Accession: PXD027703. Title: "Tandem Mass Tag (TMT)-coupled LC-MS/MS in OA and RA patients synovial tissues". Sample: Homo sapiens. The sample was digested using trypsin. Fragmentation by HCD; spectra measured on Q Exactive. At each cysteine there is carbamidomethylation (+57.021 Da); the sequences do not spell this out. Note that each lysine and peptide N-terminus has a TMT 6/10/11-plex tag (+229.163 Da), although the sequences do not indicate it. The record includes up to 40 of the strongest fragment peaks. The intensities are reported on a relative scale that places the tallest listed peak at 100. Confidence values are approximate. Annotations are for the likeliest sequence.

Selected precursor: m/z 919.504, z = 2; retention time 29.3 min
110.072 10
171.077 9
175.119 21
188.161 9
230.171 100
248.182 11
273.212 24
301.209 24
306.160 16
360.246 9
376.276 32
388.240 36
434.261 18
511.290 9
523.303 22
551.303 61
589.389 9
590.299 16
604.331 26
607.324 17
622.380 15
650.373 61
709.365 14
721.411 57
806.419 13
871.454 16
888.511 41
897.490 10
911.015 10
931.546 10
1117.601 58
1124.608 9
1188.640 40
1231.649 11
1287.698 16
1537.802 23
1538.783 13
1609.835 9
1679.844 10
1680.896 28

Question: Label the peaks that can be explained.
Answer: y1 = 175.119 | y5 = 607.324 | y7 = 806.419 | y10 = 1117.601 | y11 = 1188.640 | y12 = 1287.698 | y14 = 1537.802 | b1 = 301.209 | b2 = 388.240 | b3 = 551.303 | b4 = 650.373 | b5 = 721.411 | b7 = 931.546 | y5-NH3 = 590.299 | a1 = 273.212 | a2 = 360.246 | a3 = 523.303 | a4 = 622.380 | PLTAQ internal = 511.290 | cleaved tag = 230.171

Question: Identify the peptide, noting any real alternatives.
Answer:
1. ASYVAPLTAQPATYR, 99%

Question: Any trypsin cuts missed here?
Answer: It has none.

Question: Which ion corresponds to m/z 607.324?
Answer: m/z 607.324, ion y5, the last 5 residues (PATYR), charge 1+.

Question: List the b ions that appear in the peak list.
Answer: b1, b2, b3, b4, b5 and b7.